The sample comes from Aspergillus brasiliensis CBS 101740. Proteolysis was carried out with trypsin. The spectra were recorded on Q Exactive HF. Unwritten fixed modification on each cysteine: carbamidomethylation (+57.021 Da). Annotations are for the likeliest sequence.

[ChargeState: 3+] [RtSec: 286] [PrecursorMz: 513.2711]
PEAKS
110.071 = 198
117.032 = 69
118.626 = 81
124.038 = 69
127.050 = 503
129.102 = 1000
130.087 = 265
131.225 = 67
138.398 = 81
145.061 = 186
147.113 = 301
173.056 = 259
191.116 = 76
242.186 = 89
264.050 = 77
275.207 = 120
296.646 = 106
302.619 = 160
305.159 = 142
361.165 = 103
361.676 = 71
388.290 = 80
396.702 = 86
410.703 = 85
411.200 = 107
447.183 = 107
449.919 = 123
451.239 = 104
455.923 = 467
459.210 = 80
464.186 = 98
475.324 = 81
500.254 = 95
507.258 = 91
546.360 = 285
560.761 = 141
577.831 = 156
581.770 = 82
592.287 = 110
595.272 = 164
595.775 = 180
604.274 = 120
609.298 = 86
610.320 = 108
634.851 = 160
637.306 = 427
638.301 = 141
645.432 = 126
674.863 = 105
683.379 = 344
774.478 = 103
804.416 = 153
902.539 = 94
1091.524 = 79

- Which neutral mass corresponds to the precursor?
  Result 1536.791 Da; calc: (m/z − 1.00728) × 3.

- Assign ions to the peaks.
  147.113 is y1 +K | 275.207 is y2 +K | 388.290 is y3 +L | 475.324 is y4 +S | 546.360 is y5 +A | 645.432 is y6 +V | 774.478 is y7 +E | 577.831 is y10^2+ +HDK | 634.851 is y11^2+ +N | 683.379 is y12^2+ +P | 455.923 is y12^3+ | 173.056 is b2 +GD | 129.102 is y1-H2O | 130.087 is y1-NH3 | 674.863 is y12-NH3^2+ | 145.061 is a2 | 464.186 is int. DPNH | 592.287 is int. PNHDK | 110.071 is H immonium

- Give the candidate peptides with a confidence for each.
  GDPNHDKEVASLKK (very strong, 99%)